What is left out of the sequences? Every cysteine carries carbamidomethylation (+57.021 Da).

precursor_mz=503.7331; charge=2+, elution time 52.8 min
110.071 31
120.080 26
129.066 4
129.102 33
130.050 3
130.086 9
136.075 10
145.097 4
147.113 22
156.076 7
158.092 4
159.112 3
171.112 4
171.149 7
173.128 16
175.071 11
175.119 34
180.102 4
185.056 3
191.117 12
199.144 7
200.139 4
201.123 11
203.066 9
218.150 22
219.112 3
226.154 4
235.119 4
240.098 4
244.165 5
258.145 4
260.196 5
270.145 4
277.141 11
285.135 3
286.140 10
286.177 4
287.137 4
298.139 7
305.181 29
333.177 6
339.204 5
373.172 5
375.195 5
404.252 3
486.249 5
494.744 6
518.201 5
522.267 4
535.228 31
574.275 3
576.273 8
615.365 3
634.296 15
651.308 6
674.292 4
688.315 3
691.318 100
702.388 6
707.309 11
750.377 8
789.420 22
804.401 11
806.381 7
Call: DSIGVCAER
Assignment confidence: confident, 99%
Mass error: -3.3 ppm
Share of listed intensity explained: 37%
Fragment matches: {"y1": 175.119, "y3": 375.195, "y4": 535.228, "y5": 634.296, "y6": 691.318, "y7": 804.401, "b2": 203.066, "b4": 373.172, "y1-NH3": 158.092, "y2-NH3": 287.137, "y4-NH3": 518.201, "y6-NH3": 674.292, "b2-H2O": 185.056, "b3-H2O": 298.139, "a2": 175.071, "int(SIG)": 258.145}

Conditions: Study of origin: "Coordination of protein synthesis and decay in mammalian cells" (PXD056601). Species: Mus musculus. Enzyme used for proteolysis: trypsin. The fragmentation method was HCD, and the measurements were made on Orbitrap Exploris 480.